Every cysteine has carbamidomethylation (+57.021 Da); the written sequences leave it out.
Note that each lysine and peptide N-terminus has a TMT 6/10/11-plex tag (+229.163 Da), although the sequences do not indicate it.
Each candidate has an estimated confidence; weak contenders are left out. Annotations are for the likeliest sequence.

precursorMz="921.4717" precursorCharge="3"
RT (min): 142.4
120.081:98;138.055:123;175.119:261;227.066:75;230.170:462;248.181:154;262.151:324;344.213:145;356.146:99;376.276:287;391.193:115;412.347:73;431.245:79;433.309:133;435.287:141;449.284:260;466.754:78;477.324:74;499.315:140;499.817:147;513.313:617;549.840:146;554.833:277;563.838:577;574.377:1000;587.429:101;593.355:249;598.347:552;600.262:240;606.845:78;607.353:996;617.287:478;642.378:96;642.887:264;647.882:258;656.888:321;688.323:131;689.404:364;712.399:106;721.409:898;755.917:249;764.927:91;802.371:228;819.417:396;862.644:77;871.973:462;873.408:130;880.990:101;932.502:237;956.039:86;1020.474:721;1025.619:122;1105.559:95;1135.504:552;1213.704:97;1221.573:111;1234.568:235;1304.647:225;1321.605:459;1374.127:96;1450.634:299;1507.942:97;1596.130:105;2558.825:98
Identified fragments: 175.119 = y1+ +R, 262.151 = y2+ +S, 391.193 = y3+ +E, 617.287 = y5+ +PE, 688.323 = y6+ +A, 802.371 = y7+ +N, 873.408 = y8+ +A, 1020.474 = y9+ +F, 1135.504 = y10+ +D, 1234.568 = y11+ +V, 1321.605 = y12+ +S, 1450.634 = y13+ +E, 587.429 = b1+ +K, 449.284 = b3++ +FY, 1025.619 = b4+ +Q, 513.313 = b4++, 563.838 = b5++ +T, 1213.704 = b6+ +S, 607.353 = b6++, 656.888 = b7++ +V, 721.409 = b8++ +E, 764.927 = b9++ +S, 871.973 = b11++ +VD, 600.262 = y5-NH3+, 554.833 = b5-H2O++, 598.347 = b6-H2O++, 647.882 = b7-H2O++, 712.399 = b8-H2O++, 755.917 = b9-H2O++, 356.146 = PEE internal, 120.081 = F immonium, 230.170 = whole tag
Best candidate: KFYQTSVESVDFANAPEESR
Est. probability: 99%
Chemical formula: C117[13C]8H190N28[15N]2O40
Theoretical neutral mass: 2761.3965 Da
Precursor error: -1.2 ppm
Matched intensity: 66%
Protein match: Serpin B3 (SERPINB3, P29508)
Order taken from the database: F2-Y3, P16-E17

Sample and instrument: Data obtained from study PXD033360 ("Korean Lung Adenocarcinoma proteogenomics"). The sample is from Homo sapiens. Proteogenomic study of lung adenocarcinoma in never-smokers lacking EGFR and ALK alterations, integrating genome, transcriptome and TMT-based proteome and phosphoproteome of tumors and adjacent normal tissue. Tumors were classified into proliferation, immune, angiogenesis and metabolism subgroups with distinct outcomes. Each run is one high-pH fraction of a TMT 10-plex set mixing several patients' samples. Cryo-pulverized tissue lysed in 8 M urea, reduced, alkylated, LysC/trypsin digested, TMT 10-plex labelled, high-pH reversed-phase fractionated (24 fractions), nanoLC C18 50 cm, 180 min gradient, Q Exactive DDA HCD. Sample details: material: lung tissue; clinical group: never-smoker lung adenocarcinoma without EGFR or ALK alteration; extract: tryptic peptides, high-pH reversed-phase fraction, global proteome; fraction: 24. Digest: trypsin. The peptide ions were fragmented by HCD; the mass spectrometer was Q Exactive.